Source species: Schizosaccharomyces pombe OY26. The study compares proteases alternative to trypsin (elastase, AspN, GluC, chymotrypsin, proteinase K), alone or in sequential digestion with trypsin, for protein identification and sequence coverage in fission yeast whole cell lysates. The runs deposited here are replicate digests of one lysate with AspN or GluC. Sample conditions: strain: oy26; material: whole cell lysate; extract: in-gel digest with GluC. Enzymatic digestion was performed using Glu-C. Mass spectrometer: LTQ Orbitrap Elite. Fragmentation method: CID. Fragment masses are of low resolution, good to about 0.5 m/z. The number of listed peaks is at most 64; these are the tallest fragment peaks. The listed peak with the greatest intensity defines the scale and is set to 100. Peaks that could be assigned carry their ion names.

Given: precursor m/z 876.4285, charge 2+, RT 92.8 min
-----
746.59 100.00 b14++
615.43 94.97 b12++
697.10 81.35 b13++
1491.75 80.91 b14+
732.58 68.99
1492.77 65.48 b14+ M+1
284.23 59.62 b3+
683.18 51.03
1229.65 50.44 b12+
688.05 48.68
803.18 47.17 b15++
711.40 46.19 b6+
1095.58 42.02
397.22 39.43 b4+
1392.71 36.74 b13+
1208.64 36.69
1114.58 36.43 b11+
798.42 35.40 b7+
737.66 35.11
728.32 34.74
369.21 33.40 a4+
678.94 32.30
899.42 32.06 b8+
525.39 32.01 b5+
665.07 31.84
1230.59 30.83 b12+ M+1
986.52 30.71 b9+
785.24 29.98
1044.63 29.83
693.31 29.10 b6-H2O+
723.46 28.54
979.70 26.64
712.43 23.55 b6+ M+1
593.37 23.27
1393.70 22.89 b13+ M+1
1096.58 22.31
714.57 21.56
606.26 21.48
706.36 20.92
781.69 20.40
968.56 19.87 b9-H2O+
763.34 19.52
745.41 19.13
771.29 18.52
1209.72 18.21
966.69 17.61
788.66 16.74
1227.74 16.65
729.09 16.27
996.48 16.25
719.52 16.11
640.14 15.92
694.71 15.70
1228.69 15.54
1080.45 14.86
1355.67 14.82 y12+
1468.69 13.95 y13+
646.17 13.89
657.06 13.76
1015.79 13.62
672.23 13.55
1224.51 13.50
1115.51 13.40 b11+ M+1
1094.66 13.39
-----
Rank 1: PADIKWSTSGADYVIE [99%]
Modified residues: none
Explained intensity: 53%
Bond coverage: 12 of 15
Source protein: Glyceraldehyde-3-phosphate dehydrogenase 1 (tdh1, P78958)
Location: 82-97
Taxon: Schizosaccharomyces pombe
Stretches of unproven order: P1-D3, G10-A11